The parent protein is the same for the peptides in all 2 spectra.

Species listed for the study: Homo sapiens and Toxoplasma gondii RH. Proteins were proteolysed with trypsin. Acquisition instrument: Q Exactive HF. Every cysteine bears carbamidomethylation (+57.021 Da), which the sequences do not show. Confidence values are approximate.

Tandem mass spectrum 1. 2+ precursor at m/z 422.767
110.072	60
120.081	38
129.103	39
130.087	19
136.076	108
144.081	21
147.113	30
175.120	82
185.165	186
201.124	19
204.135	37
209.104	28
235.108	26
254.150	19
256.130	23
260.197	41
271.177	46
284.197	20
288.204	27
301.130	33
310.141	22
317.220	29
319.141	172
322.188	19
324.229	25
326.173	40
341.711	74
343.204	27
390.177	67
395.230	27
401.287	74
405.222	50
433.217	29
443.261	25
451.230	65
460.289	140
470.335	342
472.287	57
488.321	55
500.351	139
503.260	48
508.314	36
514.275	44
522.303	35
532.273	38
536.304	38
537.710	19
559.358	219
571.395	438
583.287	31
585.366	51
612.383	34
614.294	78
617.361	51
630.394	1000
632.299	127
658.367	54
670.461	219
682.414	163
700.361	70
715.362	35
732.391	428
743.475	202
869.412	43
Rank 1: SSVAVILR [secure, 99%]
Marked peaks: y1 at 175.120, y2 at 288.204, y3 at 401.287, y4 at 500.351, y5 at 571.395, y6 at 670.461, y2-NH3 at 271.177, b3-H2O at 256.130

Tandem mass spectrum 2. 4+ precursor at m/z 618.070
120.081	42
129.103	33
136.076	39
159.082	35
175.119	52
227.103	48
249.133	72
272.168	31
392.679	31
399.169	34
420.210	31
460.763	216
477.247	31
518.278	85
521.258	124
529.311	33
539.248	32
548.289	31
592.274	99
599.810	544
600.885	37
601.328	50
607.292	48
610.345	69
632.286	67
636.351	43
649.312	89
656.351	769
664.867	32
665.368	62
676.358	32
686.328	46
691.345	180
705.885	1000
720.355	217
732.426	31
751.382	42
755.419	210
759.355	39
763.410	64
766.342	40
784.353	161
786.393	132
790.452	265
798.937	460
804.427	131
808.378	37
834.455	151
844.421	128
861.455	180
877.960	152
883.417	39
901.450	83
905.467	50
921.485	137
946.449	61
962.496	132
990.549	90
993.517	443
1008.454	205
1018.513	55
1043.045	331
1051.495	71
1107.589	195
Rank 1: GTPEVGSSSASVVLYDVQHQRPR [secure, 99%]
Marked peaks: y1 at 175.119, y7++ at 460.763, y8++ at 518.278, y9++ at 599.810, y10++ at 656.351, y11++ at 705.885, y12++ at 755.419, y13++ at 798.937, y14++ at 834.455, y16++ at 921.485, y18++ at 993.517, y19++ at 1043.045, y6-NH3 at 804.427, y8-NH3 at 1018.513, b9-H2O at 784.353, int(PE) at 227.103, Y immonium at 136.076

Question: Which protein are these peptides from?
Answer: Dip2/Utp12 family protein (BN1205_046050, B9QFN5, Toxoplasma gondii).

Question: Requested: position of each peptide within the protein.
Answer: GTPEVGSSSASVVLYDVQHQRPR (248-270), SSVAVILR (623-630).

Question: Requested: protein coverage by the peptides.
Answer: 31 of 774 residues, which is 4%.